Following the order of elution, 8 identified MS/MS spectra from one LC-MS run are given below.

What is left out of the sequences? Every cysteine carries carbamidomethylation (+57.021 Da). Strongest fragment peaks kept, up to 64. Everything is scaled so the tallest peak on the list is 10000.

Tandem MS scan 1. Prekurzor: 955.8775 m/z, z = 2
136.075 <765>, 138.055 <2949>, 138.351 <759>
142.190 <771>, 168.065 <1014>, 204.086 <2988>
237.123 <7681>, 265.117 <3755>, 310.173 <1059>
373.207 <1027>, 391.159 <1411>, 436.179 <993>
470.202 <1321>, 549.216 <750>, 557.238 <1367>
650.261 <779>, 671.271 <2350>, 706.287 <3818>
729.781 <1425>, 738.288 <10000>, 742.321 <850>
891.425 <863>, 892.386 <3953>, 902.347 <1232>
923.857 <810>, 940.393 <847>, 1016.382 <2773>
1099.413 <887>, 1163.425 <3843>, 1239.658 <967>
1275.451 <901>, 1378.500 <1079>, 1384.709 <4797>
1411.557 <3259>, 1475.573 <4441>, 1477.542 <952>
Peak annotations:
y2 310.173
y3 470.202
y4 557.238
y5 671.271
y6 742.321
y7 902.347
y8 1016.382
y9 1163.425
y11 1378.500
y12 1475.573
y12^2 738.288
b2 265.117
b4 436.179
y12-CH4SO^2 706.287
y12-NH3^2 729.781
a2 237.123
imm Y 136.075
Leading candidate: TYGNPSQM[Oxidation]NCANSCYK, 99%

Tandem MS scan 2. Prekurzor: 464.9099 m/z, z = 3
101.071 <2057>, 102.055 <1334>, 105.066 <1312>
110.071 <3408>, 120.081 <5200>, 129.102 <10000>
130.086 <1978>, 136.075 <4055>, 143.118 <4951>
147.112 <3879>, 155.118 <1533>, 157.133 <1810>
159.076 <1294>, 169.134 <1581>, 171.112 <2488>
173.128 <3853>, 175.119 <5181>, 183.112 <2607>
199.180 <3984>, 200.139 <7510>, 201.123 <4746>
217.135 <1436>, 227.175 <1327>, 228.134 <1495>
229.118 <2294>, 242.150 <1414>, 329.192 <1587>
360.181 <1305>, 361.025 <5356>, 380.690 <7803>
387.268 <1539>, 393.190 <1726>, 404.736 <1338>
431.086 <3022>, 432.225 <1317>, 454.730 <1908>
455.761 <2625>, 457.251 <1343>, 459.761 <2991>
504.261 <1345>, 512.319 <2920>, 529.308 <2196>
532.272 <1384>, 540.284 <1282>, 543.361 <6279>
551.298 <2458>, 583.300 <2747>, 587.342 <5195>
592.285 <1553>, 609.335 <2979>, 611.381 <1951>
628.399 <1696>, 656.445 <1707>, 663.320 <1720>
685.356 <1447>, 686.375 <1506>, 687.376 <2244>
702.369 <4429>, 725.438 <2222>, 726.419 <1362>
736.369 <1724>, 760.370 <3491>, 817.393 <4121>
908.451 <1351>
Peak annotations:
y1 175.119
y4 532.272
y7 908.451
y7^2 454.730
y8^2 504.261
y10^2 583.300
b2 228.134
y10-CH4SO^2 551.298
a2 200.139
imm E 102.055
Leading candidate: NISAVTM[Oxidation]KDIER, 90%

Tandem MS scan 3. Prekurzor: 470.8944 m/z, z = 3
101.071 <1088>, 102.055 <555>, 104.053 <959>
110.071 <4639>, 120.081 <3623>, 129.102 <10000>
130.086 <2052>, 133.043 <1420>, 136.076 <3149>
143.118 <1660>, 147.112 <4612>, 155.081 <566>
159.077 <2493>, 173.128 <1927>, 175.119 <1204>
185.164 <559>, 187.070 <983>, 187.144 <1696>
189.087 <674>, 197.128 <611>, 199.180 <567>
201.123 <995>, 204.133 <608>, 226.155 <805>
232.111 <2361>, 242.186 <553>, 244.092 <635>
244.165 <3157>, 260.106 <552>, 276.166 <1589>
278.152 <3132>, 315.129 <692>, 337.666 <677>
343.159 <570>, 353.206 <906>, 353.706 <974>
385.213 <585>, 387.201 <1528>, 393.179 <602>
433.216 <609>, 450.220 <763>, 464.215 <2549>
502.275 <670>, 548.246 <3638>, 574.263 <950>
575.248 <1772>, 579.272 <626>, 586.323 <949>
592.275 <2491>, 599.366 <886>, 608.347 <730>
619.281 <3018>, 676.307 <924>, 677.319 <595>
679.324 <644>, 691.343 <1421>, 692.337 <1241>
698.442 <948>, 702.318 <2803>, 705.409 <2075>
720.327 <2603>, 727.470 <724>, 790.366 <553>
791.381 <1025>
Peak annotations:
y1 147.112
y2 278.152
y3 393.179
y4 464.215
y5 592.275
y6 691.343
b3 433.216
b4 548.246
b5 619.281
b6 720.327
y1-H2O 129.102
y1-NH3 130.086
y5-H2O 574.263
y5-NH3 575.248
y6-NH3^2 337.666
b6-H2O 702.318
a6 692.337
QAD internal 315.129
imm Q 101.071
imm E 102.055
imm M 104.053
imm F 120.081
Leading candidate: RFEDATVQADMK, 99%

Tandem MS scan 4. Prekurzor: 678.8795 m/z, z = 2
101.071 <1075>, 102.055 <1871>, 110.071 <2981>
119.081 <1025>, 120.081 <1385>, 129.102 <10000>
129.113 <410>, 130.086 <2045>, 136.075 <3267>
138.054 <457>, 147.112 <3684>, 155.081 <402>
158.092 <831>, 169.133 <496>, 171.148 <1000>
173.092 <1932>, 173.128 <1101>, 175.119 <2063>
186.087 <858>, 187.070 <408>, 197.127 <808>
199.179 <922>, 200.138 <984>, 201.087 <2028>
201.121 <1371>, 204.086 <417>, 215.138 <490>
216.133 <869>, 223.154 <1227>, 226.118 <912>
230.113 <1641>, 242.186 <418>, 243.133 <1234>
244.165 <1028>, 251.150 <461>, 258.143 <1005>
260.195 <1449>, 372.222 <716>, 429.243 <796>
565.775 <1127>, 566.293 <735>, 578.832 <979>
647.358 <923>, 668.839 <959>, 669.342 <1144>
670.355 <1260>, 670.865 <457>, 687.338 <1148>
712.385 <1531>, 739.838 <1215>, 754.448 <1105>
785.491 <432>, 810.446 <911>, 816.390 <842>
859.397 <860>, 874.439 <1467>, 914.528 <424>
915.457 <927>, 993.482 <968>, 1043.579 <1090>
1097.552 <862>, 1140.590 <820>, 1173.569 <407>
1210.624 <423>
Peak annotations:
y1 147.112
y2 260.195
y6 785.491
y7 914.528
y8 1043.579
y9^2 578.832
b2 201.087
b9 1097.552
b10 1210.624
y1-H2O 129.102
y1-NH3 130.086
y2-H2O 242.186
a2 173.092
prec-NH3^2 670.355
imm Q 101.071
imm E 102.055
imm R 129.113
Leading candidate: AELEELRQQIK, 99%

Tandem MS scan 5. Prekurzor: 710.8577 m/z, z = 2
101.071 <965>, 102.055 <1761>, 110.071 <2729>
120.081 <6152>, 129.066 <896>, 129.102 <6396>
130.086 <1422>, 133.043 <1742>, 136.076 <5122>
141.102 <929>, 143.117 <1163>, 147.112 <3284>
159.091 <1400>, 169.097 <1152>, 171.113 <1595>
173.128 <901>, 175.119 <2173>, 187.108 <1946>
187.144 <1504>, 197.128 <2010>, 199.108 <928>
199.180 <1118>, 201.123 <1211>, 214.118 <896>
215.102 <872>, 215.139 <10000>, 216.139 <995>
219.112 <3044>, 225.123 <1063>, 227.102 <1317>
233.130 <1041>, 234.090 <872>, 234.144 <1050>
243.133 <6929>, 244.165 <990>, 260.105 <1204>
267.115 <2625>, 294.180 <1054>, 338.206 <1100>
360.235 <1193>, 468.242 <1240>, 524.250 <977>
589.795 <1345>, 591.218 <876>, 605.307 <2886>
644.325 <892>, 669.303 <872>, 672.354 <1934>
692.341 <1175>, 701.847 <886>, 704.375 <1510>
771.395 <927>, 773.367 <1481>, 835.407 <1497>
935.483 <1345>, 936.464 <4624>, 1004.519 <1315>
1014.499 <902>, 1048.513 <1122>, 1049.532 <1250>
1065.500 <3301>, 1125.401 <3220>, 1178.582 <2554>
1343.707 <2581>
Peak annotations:
y1 147.112
y2 234.144
y4 468.242
y5 605.307
y6 704.375
y7 835.407
y8 936.464
y9 1065.500
y10 1178.582
y10^2 589.795
b2 243.133
y1-H2O 129.102
y1-NH3 130.086
y9-H2O^2 524.250
b2-H2O 225.123
b3-H2O 338.206
a1 102.055
a2 215.139
prec-H2O^2 701.847
imm H 110.071
imm Y 136.076
Leading candidate: EIIETMVHAYSK, 99%

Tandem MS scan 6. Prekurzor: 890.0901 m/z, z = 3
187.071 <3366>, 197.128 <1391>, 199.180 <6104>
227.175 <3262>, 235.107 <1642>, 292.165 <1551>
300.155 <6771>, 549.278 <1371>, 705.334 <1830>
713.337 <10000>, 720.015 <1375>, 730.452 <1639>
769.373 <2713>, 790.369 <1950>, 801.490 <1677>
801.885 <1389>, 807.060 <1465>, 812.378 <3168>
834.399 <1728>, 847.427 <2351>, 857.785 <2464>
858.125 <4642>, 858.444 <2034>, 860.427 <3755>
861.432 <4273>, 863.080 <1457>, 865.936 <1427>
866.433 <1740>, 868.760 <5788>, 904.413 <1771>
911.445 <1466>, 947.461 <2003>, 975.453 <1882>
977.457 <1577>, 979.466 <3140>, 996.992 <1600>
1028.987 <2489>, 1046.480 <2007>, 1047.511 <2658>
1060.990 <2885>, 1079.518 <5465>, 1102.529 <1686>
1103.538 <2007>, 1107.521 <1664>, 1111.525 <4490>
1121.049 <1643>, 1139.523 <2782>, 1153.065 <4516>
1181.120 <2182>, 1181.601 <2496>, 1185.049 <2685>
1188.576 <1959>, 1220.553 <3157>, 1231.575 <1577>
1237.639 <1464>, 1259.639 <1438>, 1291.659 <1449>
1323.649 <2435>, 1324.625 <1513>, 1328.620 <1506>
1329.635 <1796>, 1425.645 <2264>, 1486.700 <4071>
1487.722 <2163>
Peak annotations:
y10^2 705.334
y14^2 979.466
y15^2 1060.990
y16^2 1111.525
y17^2 1185.049
y17^3 790.369
b2 187.071
b3 300.155
y14-CH4SO^2 947.461
y16-CH4SO^2 1079.518
y16-H2O^2 1102.529
prec-CH4SO^3 868.760
Leading candidate: DALFTYYKQEHREEM[Oxidation]M[Oxidation]LLYR, 90%

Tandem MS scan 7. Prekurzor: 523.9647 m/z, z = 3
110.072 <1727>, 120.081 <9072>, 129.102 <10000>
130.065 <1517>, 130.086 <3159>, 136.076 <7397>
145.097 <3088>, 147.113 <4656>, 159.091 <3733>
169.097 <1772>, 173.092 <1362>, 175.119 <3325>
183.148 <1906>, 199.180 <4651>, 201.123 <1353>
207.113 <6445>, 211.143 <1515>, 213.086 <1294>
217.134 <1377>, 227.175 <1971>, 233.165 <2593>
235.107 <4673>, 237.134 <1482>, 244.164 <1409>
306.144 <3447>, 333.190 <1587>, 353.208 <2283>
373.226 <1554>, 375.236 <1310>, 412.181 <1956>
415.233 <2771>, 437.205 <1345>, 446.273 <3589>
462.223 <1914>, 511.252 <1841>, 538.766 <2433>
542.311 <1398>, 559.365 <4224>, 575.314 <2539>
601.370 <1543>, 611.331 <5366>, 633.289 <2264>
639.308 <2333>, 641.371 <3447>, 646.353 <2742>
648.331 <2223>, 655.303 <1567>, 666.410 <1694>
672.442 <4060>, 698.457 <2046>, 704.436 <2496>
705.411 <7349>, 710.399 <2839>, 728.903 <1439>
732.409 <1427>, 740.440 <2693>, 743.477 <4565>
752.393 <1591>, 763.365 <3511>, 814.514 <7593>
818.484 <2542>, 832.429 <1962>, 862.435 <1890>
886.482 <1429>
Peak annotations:
y1 147.113
y2 333.190
y5 705.411
y5^2 353.208
y6 818.484
y12^2 728.903
b2 211.143
b7 752.393
y1-H2O 129.102
y1-NH3 130.086
a2 183.148
PFK internal 373.226
PANE internal 412.181
PANEV internal 511.252
PANEVQ internal 639.308
imm F 120.081
imm W 159.091
Leading candidate: IPANEVQIPFKWK, 99%
Probably mixed in: HVVFGAVVDGMDVVK, charge 3, m/z 524.61; its peaks: b2 237.134, b6 611.331, b7 710.399, y7 763.365, y8 862.435

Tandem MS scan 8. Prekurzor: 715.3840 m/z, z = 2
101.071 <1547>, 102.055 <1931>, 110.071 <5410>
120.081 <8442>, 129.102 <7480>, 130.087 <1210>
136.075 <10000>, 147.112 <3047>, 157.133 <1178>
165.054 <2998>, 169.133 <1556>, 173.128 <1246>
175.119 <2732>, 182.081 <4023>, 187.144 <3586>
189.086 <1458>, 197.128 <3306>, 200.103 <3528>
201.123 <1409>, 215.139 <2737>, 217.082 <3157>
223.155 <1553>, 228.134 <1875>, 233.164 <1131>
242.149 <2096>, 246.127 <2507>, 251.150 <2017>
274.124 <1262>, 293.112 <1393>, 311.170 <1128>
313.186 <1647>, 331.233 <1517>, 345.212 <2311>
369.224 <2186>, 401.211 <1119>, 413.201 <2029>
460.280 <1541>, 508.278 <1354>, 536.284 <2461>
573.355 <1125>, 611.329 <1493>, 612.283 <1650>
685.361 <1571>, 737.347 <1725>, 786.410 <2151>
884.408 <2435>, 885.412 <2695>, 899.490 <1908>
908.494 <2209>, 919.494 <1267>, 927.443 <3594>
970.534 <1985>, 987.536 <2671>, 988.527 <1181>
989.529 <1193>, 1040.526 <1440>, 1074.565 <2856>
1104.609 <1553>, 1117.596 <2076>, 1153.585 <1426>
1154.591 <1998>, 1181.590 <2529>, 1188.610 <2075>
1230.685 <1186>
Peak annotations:
y1 147.112
y3 331.233
y4 460.280
y5 573.355
y9 987.536
y10 1074.565
y11 1188.610
b3 242.149
y1-H2O 129.102
y1-NH3 130.087
a2 101.071
imm E 102.055
Leading candidate: AGLNSGDELIEAIK, 90%
Probably mixed in: AQLFALTGVQPER, charge 2, m/z 715.39; its peaks: y1 175.119, b2 200.103, b3 313.186, y3 401.211, y6 685.361, y7 786.410, y8 899.490, y9 970.534, y10 1117.596, y11 1230.685

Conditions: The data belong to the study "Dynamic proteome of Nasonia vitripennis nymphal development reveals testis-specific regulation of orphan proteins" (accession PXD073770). Species of origin: Nasonia vitripennis. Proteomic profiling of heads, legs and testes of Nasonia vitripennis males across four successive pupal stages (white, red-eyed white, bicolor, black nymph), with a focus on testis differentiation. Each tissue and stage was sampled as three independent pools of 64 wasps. The protein sample was treated with trypsin for digestion. Instrument: Q Exactive HF.